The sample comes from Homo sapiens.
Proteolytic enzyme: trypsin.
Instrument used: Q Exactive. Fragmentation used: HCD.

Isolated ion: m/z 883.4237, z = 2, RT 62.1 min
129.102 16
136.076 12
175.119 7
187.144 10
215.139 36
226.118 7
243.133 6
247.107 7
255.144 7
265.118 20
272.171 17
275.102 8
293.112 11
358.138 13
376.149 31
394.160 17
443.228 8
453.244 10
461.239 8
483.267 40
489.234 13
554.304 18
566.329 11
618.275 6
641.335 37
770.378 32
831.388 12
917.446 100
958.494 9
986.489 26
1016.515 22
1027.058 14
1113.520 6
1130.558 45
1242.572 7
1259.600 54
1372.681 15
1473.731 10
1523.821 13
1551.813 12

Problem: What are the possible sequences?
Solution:
* EYTIENVFESAPNPR, probability 99%

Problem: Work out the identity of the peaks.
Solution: 136.076 = immonium Y, 175.119 = y1, 187.144 = int(TI-28), 215.139 = int(TI), 243.133 = int(IE), 255.144 = y2-17, 265.118 = a2, 272.171 = y2, 275.102 = b2-18, 293.112 = b2, 376.149 = b3-18, 394.160 = b3, 483.267 = y4, 489.234 = b4-18, 554.304 = y5, 618.275 = b5-18, 641.335 = y6, 770.378 = y7, 831.388 = b7-18, 917.446 = y8, 1016.515 = y9, 1130.558 = y10, 1242.572 = y11-17, 1259.600 = y11, 1372.681 = y12, 1473.731 = y13

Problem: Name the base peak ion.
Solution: The annotation at m/z 917.446 is y8, which stands for the last 8 residues (FESAPNPR), charge 1+.

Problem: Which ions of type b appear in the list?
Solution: b2 and b3.

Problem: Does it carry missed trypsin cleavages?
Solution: No, none.